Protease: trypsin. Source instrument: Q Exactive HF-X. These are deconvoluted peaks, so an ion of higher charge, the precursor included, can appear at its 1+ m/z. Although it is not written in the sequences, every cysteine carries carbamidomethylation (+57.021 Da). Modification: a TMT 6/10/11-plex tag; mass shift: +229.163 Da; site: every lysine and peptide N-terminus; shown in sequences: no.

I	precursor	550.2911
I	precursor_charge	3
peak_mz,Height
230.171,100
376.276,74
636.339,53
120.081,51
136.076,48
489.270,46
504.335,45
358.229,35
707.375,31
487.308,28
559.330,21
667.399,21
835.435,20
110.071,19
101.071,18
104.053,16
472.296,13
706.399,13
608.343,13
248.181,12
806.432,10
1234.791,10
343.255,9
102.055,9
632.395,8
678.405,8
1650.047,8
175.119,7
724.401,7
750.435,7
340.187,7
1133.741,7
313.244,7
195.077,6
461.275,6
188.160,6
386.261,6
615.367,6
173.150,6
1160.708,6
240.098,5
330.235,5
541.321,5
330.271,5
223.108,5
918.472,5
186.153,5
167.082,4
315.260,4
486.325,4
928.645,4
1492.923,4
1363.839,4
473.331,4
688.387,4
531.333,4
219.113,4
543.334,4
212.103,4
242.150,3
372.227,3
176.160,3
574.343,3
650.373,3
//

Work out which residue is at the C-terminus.
Residue: lysine (K).

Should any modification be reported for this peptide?
Yes, specifically oxidation on M6.

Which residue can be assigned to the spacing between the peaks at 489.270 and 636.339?
Peak-to-peak difference 147.069; matches phenylalanine (F), residue mass 147.068.

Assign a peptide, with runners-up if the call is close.
QMFAQM[Oxidation]YQK (99%)

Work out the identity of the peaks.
{"101.071": "immonium Q", "104.053": "immonium M", "120.081": "immonium F", "136.076": "immonium Y", "219.113": "int(FA)", "230.171": "intact tag", "330.235": "a1", "358.229": "b1", "376.276": "y1", "461.275": "a2", "486.325": "y2-H2O", "487.308": "y2-NH3", "489.270": "b2", "504.335": "y2", "608.343": "a3", "636.339": "b3", "650.373": "y3-NH3", "667.399": "y3", "707.375": "b4", "750.435": "y4-CH4SO", "835.435": "b5", "918.472": "b6-CH4SO"}

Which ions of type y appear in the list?
y1, y2 and y3.

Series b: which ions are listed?
b1, b2, b3, b4 and b5.